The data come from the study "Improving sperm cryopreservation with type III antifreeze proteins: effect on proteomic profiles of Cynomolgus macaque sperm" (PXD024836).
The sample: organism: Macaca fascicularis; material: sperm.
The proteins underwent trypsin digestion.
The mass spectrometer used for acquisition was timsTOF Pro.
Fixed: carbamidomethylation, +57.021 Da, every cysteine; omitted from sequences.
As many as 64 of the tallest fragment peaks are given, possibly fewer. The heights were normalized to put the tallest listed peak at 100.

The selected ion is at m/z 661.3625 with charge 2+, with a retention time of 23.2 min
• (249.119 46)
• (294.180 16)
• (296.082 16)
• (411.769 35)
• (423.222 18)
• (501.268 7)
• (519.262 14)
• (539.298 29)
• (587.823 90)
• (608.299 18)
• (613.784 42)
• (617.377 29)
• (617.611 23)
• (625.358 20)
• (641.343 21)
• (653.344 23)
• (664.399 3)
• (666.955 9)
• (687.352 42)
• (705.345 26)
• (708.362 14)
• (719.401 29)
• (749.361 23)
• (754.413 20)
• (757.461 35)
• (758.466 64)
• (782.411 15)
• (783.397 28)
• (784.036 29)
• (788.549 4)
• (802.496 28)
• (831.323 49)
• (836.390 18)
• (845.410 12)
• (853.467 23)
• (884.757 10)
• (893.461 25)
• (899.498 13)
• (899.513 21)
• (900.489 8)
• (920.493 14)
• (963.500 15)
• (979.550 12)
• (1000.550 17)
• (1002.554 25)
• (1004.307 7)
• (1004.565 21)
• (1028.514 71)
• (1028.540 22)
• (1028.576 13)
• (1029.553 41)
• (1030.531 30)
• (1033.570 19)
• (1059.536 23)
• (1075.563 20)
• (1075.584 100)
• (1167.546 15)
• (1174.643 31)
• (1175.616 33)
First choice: FVITRPANEFK (99%)
Modifications: none
Formula: C62H96N16O16
Calculated mass: 1320.7190 Da
Precursor mass error: -6.5 ppm
Explained intensity: 31%
Bonds covered: 7 of 10
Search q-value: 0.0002
Neutral mass: 1320.710 Da
Fragment matches:
• (249.119 46) none
• (294.180 16) y2
• (296.082 16) none
• (411.769 35) none
• (423.222 18) y3
• (501.268 7) none
• (519.262 14) y4-H2O
• (539.298 29) none
• (587.823 90) y10++
• (608.299 18) y5
• (613.784 42) none
• (617.377 29) b5
• (617.611 23) none
• (625.358 20) none
• (641.343 21) none
• (653.344 23) none
• (664.399 3) none
• (666.955 9) none
• (687.352 42) y6-H2O
• (705.345 26) y6
• (708.362 14) none
• (719.401 29) none
• (749.361 23) none
• (754.413 20) none
• (757.461 35) none
• (758.466 64) none
• (782.411 15) none
• (783.397 28) none
• (784.036 29) none
• (788.549 4) none
• (802.496 28) none
• (831.323 49) none
• (836.390 18) none
• (845.410 12) none
• (853.467 23) none
• (884.757 10) none
• (893.461 25) none
• (899.498 13) none
• (899.513 21) b8
• (900.489 8) none
• (920.493 14) none
• (963.500 15) none
• (979.550 12) none
• (1000.550 17) a9
• (1002.554 25) none
• (1004.307 7) none
• (1004.565 21) none
• (1028.514 71) none
• (1028.540 22) b9
• (1028.576 13) none
• (1029.553 41) none
• (1030.531 30) none
• (1033.570 19) none
• (1059.536 23) none
• (1075.563 20) none
• (1075.584 100) y9
• (1167.546 15) none
• (1174.643 31) y10
• (1175.616 33) b10